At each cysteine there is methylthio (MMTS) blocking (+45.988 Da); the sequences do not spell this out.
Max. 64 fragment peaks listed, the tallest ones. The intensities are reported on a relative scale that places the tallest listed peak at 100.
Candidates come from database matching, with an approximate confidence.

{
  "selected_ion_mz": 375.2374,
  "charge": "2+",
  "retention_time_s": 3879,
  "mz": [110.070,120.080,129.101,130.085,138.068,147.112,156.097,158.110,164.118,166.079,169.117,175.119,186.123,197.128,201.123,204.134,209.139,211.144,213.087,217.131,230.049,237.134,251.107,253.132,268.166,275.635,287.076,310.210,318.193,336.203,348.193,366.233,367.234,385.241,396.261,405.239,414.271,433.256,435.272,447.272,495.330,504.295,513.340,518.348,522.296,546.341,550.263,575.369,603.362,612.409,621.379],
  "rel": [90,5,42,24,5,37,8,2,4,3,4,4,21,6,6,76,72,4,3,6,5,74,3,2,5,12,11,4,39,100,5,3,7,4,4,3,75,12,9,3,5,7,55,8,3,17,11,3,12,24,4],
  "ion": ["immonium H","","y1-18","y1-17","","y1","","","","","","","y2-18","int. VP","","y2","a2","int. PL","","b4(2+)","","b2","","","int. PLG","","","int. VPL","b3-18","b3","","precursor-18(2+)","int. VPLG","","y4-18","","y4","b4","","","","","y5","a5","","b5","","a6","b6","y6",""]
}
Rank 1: HVVPLGK (possible); HVVPIGK (possible)
The sequence fits with Ile and with Leu.
Neutral mass: 748.460 Da

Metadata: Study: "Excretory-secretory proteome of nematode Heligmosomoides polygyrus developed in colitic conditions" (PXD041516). Source organism: Heligmosomoides polygyrus bakeri. Sample details: material: excretory-secretory products; time: L4 stage (6 days post infection). The protease used was trypsin. Mass spectrometer used: LTQ Orbitrap Elite.